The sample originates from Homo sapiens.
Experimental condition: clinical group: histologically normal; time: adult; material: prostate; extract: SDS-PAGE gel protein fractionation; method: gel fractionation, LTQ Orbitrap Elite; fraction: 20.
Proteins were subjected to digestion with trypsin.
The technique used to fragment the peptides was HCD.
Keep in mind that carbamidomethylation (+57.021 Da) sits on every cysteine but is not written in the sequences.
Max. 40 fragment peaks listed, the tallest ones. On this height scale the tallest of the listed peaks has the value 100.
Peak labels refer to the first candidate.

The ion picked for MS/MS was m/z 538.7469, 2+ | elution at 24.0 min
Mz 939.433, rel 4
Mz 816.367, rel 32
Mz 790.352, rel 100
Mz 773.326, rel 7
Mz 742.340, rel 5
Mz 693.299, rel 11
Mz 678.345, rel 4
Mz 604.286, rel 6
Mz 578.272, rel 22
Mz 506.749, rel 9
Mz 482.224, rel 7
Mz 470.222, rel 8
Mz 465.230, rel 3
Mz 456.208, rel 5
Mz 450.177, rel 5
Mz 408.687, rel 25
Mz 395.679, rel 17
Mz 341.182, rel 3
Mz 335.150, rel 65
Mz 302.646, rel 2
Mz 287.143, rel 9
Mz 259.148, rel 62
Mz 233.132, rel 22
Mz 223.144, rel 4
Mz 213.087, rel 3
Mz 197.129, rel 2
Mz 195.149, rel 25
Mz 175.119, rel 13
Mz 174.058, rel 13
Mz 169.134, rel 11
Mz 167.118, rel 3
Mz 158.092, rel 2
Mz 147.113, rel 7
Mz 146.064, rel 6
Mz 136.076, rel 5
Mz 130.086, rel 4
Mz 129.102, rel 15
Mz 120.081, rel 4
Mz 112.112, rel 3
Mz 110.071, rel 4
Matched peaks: 175.12: y1 +R | 335.15: y2 +C | 450.18: y3 +D | 578.27: y4 +K | 693.30: y5 +D | 790.35: y6 +P | 395.68: y6^2+ | 174.06: b1 +[Acetyl]-M | 287.14: b2 +L | 742.34: b6 | 158.09: y1-NH3 | 773.33: y6-NH3 | 146.06: a1 | 259.15: a2 | 213.09: internal-PD | 341.18: internal-PDK | 456.21: internal-PDKD
Best candidate: [Acetyl]-MLPDKDCR
Confidence in the match: confident
Could also be: nothing close
Mods: acetylation on the N-terminus; Calculated monoisotopic mass: 1075.4791 Da; Precursor mass error: +0.2 ppm; Species: Homo sapiens; Precursor neutral mass: 1075.479 Da; Residues the ladder does not order: none